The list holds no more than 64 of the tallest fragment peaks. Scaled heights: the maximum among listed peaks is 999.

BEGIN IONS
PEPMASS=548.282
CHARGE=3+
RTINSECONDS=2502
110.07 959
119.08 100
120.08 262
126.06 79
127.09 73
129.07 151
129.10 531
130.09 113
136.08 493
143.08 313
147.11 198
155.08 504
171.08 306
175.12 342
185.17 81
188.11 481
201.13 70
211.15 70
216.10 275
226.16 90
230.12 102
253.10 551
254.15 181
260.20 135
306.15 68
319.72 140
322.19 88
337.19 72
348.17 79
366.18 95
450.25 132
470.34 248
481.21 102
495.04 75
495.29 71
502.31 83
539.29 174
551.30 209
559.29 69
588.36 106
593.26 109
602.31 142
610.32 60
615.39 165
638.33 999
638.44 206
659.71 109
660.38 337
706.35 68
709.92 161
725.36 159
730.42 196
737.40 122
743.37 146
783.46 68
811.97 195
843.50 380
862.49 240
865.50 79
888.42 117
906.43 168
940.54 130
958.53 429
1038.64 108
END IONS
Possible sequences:
* EALKDADYVSTQFR: firm, 99%
Theoretical neutral mass: 1641.7999 Da
Share of listed intensity explained: 26%
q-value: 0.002
Observed mass: 1641.824 Da
Residues the ladder does not order: E1-D7
What each peak is: 175.12: y1; 322.19: y2; 450.25: y3; 551.30: y4; 638.33: y5; 737.40: y6; 743.37: b7; 906.43: b8; 539.29: b5-H2O; 725.36: b7-H2O; 888.42: b8-H2O; 120.08: F immonium; 136.08: Y immonium

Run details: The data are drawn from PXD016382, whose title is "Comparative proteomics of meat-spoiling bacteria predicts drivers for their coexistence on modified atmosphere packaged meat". Proteolysis was carried out with trypsin. For these measurements the instrument was Q Exactive HF-X and fragmentation was done by HCD.